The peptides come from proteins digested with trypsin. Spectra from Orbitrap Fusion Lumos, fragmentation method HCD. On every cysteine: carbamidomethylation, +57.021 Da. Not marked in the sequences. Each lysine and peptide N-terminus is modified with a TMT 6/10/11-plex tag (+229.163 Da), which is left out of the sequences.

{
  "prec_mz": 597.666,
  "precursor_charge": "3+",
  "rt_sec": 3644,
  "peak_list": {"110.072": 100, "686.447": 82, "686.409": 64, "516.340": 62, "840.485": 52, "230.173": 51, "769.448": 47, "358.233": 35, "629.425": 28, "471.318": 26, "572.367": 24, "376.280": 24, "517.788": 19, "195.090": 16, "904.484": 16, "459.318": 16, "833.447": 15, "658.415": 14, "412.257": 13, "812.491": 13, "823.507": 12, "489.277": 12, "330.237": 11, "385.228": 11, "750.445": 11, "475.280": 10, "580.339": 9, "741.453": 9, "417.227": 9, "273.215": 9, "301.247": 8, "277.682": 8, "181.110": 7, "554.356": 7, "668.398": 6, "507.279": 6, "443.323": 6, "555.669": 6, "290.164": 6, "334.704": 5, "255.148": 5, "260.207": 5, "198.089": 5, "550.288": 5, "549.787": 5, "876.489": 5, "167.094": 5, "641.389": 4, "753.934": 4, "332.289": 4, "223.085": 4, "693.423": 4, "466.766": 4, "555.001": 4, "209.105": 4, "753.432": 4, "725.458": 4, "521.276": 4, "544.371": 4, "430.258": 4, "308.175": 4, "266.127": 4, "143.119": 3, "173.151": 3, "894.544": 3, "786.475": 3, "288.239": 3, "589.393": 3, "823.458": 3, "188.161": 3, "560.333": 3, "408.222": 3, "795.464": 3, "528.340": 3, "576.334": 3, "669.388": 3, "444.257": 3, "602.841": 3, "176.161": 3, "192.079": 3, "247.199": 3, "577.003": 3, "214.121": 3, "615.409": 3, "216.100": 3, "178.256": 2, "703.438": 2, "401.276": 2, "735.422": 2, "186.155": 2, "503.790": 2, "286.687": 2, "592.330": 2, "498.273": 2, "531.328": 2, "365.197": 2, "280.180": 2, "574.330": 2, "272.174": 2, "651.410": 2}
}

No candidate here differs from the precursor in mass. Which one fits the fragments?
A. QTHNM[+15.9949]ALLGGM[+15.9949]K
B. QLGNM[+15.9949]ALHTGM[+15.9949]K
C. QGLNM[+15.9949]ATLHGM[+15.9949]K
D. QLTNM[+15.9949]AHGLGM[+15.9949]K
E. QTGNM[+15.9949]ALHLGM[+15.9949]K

Candidate D.

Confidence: 0.99
Fragment assignments: 110.072 imm(H), 230.173 cleaved tag, 266.127 int. AHG, 308.175 int. HGL, 330.237 a1+, 358.233 b1+, 365.197 int. HGLG, 376.280 y1+, 412.257 y6-CH4SO++, 443.323 a2+, 444.257 y6++, 459.318 y2-CH4SO+, 471.318 b2+, 516.340 y3-CH4SO+, 521.276 b7++, 544.371 a3+, 549.787 b8++, 550.288 b8++ iso1, 554.356 b3-H2O+, 572.367 b3+, 576.334 parent-CH4SO+++, 580.339 y3+, 629.425 y4-CH4SO+, 658.415 a4+, 668.398 b4-H2O+, 669.388 b4-NH3+, 686.409 b4+, 686.447 y5-CH4SO+, 693.423 y4+, 750.445 y5+, 769.448 b5-CH4SO+, 823.507 y6-CH4SO+, 833.447 b5+, 840.485 b6-CH4SO+, 876.489 a6+, 894.544 y7-CH4SO+, 904.484 b6+